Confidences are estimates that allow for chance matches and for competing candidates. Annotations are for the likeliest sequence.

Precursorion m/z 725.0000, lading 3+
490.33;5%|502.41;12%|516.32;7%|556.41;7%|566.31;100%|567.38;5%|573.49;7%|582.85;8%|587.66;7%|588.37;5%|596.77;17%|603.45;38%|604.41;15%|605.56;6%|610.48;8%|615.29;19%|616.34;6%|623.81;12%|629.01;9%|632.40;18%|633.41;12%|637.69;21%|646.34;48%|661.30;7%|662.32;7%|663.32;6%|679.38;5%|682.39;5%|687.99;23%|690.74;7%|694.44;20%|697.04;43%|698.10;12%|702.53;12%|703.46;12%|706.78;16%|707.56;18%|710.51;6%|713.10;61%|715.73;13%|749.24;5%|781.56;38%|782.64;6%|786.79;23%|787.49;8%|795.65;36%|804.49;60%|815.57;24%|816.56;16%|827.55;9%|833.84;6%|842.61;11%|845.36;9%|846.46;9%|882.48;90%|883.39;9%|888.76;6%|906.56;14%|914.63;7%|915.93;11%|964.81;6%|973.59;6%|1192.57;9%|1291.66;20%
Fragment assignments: y(4) (566.31), y(5) (694.44), y(6) (781.56), y(7) (882.48), y(14)(2+) (842.61), y(15)(2+) (915.93), y(16)(2+) (973.59), b(5) (490.33), b(11) (1192.57), b(11)(2+) (596.77), b(12) (1291.66), b(12)(2+) (646.34), b(13)(2+) (697.04), b(15)(2+) (804.49), b(13)-H2O(2+) (687.99), b(15)-H2O(2+) (795.65), y(4) M+1 (567.38), y(6) M+1 (782.64), y(7) M+1 (883.39)
Ranking:
* GGLDFTKDDENVTSQPFM[Oxidation]R (confidence 0.90)
Theoretical neutral mass: 2171.9793 Da | Mass error: -0.5 ppm | Explained intensity: 50% | Bonds covered: 8 of 18 | Neutral mass: 2171.978 Da

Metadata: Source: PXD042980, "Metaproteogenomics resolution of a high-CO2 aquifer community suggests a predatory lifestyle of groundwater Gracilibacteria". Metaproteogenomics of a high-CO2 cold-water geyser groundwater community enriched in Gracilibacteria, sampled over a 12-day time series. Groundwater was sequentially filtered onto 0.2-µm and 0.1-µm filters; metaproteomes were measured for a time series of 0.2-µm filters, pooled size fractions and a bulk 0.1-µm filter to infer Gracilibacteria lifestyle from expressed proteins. Experimental condition: organism: groundwater microbial community; material: filtered groundwater biomass; setting: high-CO2 cold-water geyser groundwater; extract: SDS protein extract, in-gel tryptic digest. The digest was prepared with trypsin. The peptide ions were fragmented by CID; the mass spectrometer was LTQ Orbitrap Elite. Fragments were measured at unit resolution, so match them within 0.5 m/z.